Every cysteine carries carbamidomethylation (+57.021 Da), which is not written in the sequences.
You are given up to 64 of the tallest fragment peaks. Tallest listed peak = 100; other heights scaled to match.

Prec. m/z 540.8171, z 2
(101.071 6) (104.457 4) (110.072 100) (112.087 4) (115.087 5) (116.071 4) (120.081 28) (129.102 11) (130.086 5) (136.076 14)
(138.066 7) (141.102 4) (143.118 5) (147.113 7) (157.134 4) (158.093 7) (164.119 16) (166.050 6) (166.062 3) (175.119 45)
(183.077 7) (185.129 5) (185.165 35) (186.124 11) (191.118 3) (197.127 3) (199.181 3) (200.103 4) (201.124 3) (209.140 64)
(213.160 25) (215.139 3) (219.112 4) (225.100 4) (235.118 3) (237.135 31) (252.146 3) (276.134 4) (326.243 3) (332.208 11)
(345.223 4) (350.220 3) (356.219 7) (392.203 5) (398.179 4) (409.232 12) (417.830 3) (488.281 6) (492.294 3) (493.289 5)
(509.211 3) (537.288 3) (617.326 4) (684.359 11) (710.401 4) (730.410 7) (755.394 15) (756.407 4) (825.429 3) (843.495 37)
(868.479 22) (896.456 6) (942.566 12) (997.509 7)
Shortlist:
1) IVLAFQPHR	0.90
Precursor mass error: -4.0 ppm
Intensity explained: 49%
Bonds covered: 6 of 8
Protein: UDP-N-acetylmuramate--L-alanine ligase (murC, Q7WFS3)
Protein positions: 364-372
Organism: Bordetella bronchiseptica
Precursor neutral mass: 1079.620 Da
Order taken from the database: I1-V2, P7-H8
Assigned peaks: {"imm(H)": 110.07, "y1": 175.12, "a2": 185.17, "imm(F)": 120.08, "b2": 213.16, "y7": 868.48, "y6": 755.39, "y3": 409.23, "y5": 684.36, "y1-NH3": 158.09, "imm(Q)": 101.07, "y3-NH3": 392.20, "internal-LA": 185.13, "internal-LA-CO": 157.13, "internal-AF": 219.11, "imm(R-NH3)": 112.09, "internal-FQ": 276.13, "b3": 326.24, "internal-PH": 235.12, "y4": 537.29, "internal-AF-CO": 191.12}
Another precursor seems to contribute: HVLLEIAER, 2+, precursor 540.31. Ions: b2 237.14, b3 350.22, y4 488.28, y5 617.33, y6 730.41, y7 843.50, y8 942.57

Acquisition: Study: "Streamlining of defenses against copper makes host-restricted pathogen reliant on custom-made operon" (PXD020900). Sample from Bordetella bronchiseptica. French press lysis; ultracentrifugation into soluble and insoluble fractions; short SDS-PAGE stacking, one gel slice per sample, in-gel trypsin digestion; nanoLC C18 500 mm, 170 min gradient; Q Exactive HCD top-15 DDA. Proteolytic enzyme: trypsin. MS/MS acquired on Q Exactive.